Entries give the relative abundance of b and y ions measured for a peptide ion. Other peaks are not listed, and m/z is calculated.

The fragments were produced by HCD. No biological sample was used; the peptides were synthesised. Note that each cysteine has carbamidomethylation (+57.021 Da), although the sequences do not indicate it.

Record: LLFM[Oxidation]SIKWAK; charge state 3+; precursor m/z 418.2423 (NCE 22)
peak 513.776 100 <y(8)²⁺>
peak 570.318 45 <y(9)²⁺>
peak 227.175 9 <b(2)>
peak 440.241 4 <y(7)²⁺>
peak 732.440 4 <y(6)>
peak 147.113 2 <y(1)>
peak 532.324 1 <y(4)>
peak 404.229 1 <y(3)>
peak 879.476 1 <y(7)>
peak 218.150 1 <y(2)>
peak 645.408 1 <y(5)>
peak 366.724 1 <y(6)²⁺>
peak 608.311 1 <b(5)>
peak 553.807 1 <b(9)²⁺>
peak 518.288 1 <b(8)²⁺>

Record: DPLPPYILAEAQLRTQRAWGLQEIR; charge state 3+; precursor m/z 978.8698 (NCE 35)
peak 288.203 100 <y(2)>
peak 213.087 93 <b(2)>
peak 1305.219 66 <y(22)²⁺>
peak 175.119 42 <y(1)>
peak 1256.686 39 <y(10)>
peak 1256.693 39 <y(21)²⁺>
peak 326.171 36 <b(3)>
peak 913.511 19 <y(15)²⁺>
peak 423.224 17 <b(4)>
peak 1070.093 14 <y(18)²⁺>
peak 1013.551 12 <y(17)²⁺>
peak 1126.635 9 <y(19)²⁺>
peak 1208.166 9 <y(20)²⁺>
peak 972.526 6 <y(8)>
peak 901.489 4 <y(7)>
peak 1324.203 4 <b(23)²⁺>
peak 715.410 4 <y(6)>
peak 978.032 4 <y(16)²⁺>
peak 1361.761 3 <y(23)²⁺>
peak 679.370 3 <y(11)²⁺>
peak 757.421 2 <y(12)²⁺>
peak 877.992 2 <y(14)²⁺>
peak 417.246 2 <y(3)>
peak 813.963 2 <y(13)²⁺>
peak 628.847 2 <y(10)²⁺>
peak 658.388 2 <y(5)>
peak 564.817 2 <y(9)²⁺>

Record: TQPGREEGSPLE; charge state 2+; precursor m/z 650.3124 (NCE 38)
peak 1070.511 100 <y(10)>
peak 230.114 37 <b(2)>
peak 942.428 20 <b(9)>
peak 358.197 18 <y(3)>
peak 148.060 13 <y(1)>
peak 261.145 10 <y(2)>
peak 973.458 4 <y(9)>
peak 798.374 3 <b(7)>
peak 855.396 3 <b(8)>
peak 669.331 2 <b(6)>
peak 535.759 2 <y(10)²⁺>
peak 540.289 1 <b(5)>
peak 445.229 1 <y(4)>
peak 916.437 1 <y(8)>
peak 1152.564 1 <b(11)>
peak 327.166 1 <b(3)>
peak 1039.480 1 <b(10)>

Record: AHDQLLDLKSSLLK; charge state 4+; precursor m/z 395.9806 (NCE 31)
peak 452.189 100 <b(4)>
peak 547.345 61 <y(5)>
peak 147.113 60 <y(1)>
peak 452.279 58 <y(8)²⁺>
peak 209.103 55 <b(2)>
peak 565.273 50 <b(5)>
peak 675.440 49 <y(6)>
peak 394.766 40 <y(7)²⁺>
peak 324.130 34 <b(3)>
peak 508.821 31 <y(9)²⁺>
peak 260.197 29 <y(2)>
peak 338.224 12 <y(6)²⁺>
peak 788.524 11 <y(7)>
peak 460.313 6 <y(4)>

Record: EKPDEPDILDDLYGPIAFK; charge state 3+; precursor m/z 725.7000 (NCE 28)
peak 795.440 100 <y(7)>
peak 632.377 88 <y(6)>
peak 1267.569 34 <b(11)>
peak 575.355 23 <y(5)>
peak 634.288 20 <b(11)²⁺>
peak 365.218 17 <y(3)>
peak 294.181 16 <y(2)>
peak 147.113 15 <y(1)>
peak 1023.551 13 <y(9)>
peak 908.524 12 <y(8)>
peak 1380.653 11 <b(12)>
peak 398.224 9 <y(7)²⁺>
peak 258.145 9 <b(2)>
peak 690.830 8 <b(12)²⁺>
peak 1138.578 8 <y(10)>
peak 470.225 8 <b(4)>
peak 576.775 7 <b(10)²⁺>
peak 1037.515 6 <b(9)>
peak 959.478 6 <y(17)²⁺>
peak 599.267 6 <b(5)>
peak 288.181 5 <y(5)²⁺>
peak 519.261 4 <b(9)²⁺>

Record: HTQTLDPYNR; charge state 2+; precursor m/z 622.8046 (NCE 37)
peak 549.278 100 <y(4)>
peak 239.114 19 <b(2)>
peak 1107.543 9 <y(9)>
peak 1006.495 8 <y(8)>
peak 175.119 7 <y(1)>
peak 878.437 6 <y(7)>
peak 696.331 5 <b(6)>
peak 664.305 3 <y(5)>
peak 777.389 2 <y(6)>
peak 289.162 2 <y(2)>
peak 367.172 1 <b(3)>
peak 468.220 1 <b(4)>
peak 452.225 1 <y(3)>
peak 581.304 1 <b(5)>
peak 1070.490 1 <b(9)>
peak 397.196 1 <b(7)²⁺>